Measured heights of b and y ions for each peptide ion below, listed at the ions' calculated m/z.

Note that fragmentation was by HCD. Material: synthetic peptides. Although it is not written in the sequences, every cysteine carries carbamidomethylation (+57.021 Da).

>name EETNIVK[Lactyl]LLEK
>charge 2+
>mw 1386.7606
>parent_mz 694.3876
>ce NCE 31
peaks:
	147.113/1.00 [y1]
	259.092/0.18 [b2]
	276.155/0.09 [y2]
	389.239/0.17 [y3]
	474.183/0.07 [b4]
	500.271/0.02 [b8^2]
	502.324/0.30 [y4]
	556.814/0.01 [b9^2]
	587.267/0.05 [b5]
	621.335/0.03 [b10^2]
	686.336/0.05 [b6]
	702.440/0.16 [y5]
	801.508/0.26 [y6]
	914.592/0.04 [y7]
	999.536/0.01 [b8]
	1028.635/0.02 [y8]
	1129.683/0.02 [y9]
	1241.662/0.01 [b10]

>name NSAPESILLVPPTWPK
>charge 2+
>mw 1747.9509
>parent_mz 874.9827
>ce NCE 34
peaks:
	147.113/0.04 [y1]
	202.082/0.14 [b2]
	244.166/0.08 [y2]
	273.119/0.07 [b3]
	430.245/0.05 [y3]
	531.293/0.02 [y4]
	628.345/0.06 [y5]
	699.331/0.01 [b7]
	725.398/1.00 [y6]
	812.415/0.01 [b8]
	824.466/0.14 [y7]
	925.499/0.01 [b9]
	937.551/0.09 [y8]
	1050.635/0.14 [y9]
	1163.719/0.02 [y10]
	1250.751/0.04 [y11]
	1379.793/0.01 [y12]
	1476.846/0.05 [y13]

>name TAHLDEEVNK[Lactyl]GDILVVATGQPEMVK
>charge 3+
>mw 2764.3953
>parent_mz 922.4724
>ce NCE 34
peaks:
	147.113/0.39 [y1]
	173.092/0.14 [b2]
	246.181/0.15 [y2]
	310.151/0.18 [b3]
	377.222/0.13 [y3]
	423.235/0.09 [b4]
	506.264/0.04 [y4]
	538.262/0.11 [b5]
	603.317/1.00 [y5]
	605.291/0.39 [b10^2]
	633.802/0.08 [b11^2]
	667.305/0.15 [b6]
	691.315/0.43 [b12^2]
	731.376/0.11 [y6]
	747.857/0.12 [b13^2]
	750.411/0.07 [y14^2]
	788.397/0.46 [y7]
	796.347/0.34 [b7]
	804.399/0.08 [b14^2]
	853.933/0.05 [b15^2]
	889.445/0.47 [y8]
	895.416/0.46 [b8]
	960.482/0.67 [y9]
	1009.458/0.33 [b9]
	1059.550/0.66 [y10]
	1158.619/0.35 [y11]
	1209.575/0.25 [b10]
	1271.703/0.15 [y12]
	1381.623/0.54 [b12]
	1494.707/0.18 [b13]
	1607.791/0.09 [b14]

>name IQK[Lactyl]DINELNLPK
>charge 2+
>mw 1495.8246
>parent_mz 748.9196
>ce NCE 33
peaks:
	147.113/0.28 [y1]
	242.150/0.57 [b2]
	244.166/1.00 [y2]
	357.213/0.07 [y6^2]
	357.250/0.21 [y3]
	442.266/0.18 [b3]
	471.293/0.17 [y4]
	557.293/0.15 [b4]
	584.377/0.15 [y5]
	670.377/0.05 [b5]
	713.419/0.11 [y6]
	784.420/0.05 [b6]
	827.462/0.39 [y7]
	913.463/0.06 [b7]
	940.546/0.22 [y8]
	1055.573/0.51 [y9]
	1253.674/0.05 [b10]
	1255.689/0.87 [y10]

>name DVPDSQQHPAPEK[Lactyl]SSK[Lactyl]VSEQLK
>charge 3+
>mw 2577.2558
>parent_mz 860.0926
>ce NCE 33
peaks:
	147.113/0.40 [y1]
	215.103/0.36 [b2]
	260.197/0.33 [y2]
	388.255/0.23 [y3]
	495.777/0.10 [y8^2]
	517.298/0.17 [y4]
	604.330/0.80 [y5]
	639.351/0.10 [y10^2]
	703.398/0.75 [y6]
	752.399/0.59 [y12^2]
	836.444/0.15 [y14^2]
	903.515/0.28 [y7]
	904.973/0.16 [y15^2]
	990.547/0.35 [y8]
	1076.548/0.39 [y18^2]
	1077.579/1.00 [y9]
	1134.061/0.30 [y19^2]
	1182.588/0.94 [y20^2]
	1277.695/0.25 [y10]
	1503.790/0.45 [y12]
	1671.880/0.43 [y14]

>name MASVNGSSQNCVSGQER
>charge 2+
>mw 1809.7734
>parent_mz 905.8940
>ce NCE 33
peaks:
	175.119/0.75 [y1]
	203.085/0.45 [b2]
	290.117/0.68 [b3]
	489.242/0.47 [y4]
	576.274/0.91 [y5]
	835.373/0.33 [y7]
	949.416/0.62 [y8]
	1164.506/0.64 [y10]
	1251.538/0.54 [y11]
	1308.560/0.89 [y12]
	1422.603/1.00 [y13]

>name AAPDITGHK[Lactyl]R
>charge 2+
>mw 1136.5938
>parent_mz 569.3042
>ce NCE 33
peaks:
	143.081/0.04 [b2]
	175.119/0.15 [y1]
	335.685/0.03 [y5^2]
	355.161/0.01 [b4]
	375.235/0.04 [y2]
	392.227/0.11 [y6^2]
	449.741/0.06 [y7^2]
	468.245/0.01 [b5]
	498.267/1.00 [y8^2]
	512.294/0.06 [y3]
	533.786/0.05 [y9^2]
	569.315/0.36 [y4]
	670.363/0.46 [y5]
	763.373/0.01 [b8]
	783.447/0.21 [y6]
	898.474/0.22 [y7]
	963.489/0.01 [b9]
	995.527/0.19 [y8]

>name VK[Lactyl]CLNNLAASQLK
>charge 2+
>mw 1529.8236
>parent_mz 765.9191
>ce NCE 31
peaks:
	147.113/0.21 [y1]
	260.197/0.15 [y2]
	300.192/1.00 [b2]
	388.255/0.09 [y3]
	475.287/0.31 [y4]
	528.779/0.02 [b9^2]
	546.325/0.43 [y5]
	617.362/0.44 [y6]
	636.324/0.01 [b11^2]
	730.446/0.11 [y7]
	844.489/0.25 [y8]
	958.532/0.32 [y9]
	1071.616/0.31 [y10]
	1143.583/0.01 [b10]
	1271.641/0.09 [b11]